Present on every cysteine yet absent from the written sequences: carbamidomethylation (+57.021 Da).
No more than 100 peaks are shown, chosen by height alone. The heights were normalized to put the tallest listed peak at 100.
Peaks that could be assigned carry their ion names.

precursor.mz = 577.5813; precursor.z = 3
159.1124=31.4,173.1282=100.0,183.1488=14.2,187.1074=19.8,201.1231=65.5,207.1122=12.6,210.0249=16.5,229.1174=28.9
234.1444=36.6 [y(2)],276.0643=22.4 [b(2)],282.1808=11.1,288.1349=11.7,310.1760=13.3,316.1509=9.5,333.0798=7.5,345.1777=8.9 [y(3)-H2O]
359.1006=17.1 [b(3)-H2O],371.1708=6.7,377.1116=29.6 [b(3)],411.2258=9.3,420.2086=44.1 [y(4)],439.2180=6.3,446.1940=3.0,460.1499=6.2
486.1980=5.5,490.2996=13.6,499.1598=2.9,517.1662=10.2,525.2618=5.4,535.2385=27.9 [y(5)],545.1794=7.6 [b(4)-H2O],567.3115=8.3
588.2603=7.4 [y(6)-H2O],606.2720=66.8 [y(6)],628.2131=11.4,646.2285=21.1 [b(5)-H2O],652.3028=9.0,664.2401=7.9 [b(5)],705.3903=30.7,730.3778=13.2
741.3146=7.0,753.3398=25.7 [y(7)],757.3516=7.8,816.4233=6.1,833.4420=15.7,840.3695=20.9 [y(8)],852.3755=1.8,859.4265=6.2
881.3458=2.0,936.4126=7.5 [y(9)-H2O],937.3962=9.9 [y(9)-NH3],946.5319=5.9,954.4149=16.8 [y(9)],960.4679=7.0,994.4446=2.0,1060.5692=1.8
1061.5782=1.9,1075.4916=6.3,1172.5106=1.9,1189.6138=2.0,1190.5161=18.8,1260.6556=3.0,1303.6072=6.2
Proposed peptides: {"CDTWTINSFADGESK": "99%"}
Modified residues: only the fixed ones | Precursor error: -1.9 ppm | Intensity explained: 39% | Bonds covered: 10 of 14 | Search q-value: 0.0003
Probable co-eluting peptide: SIDLLDDTEYKEYK (3+, m/z 577.95): b(2) 201.12, y(2) 310.18, b(3) 316.15, y(3) 439.22, y(4) 567.31, y(5) 730.38, y(7) 960.47, y(8) 1075.49, y(9) 1190.52, y(10) 1303.61

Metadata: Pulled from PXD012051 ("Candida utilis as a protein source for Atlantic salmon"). This one is from Salmo salar. The sample: material: blood plasma. The protease here was trypsin. Instrument used: Q Exactive.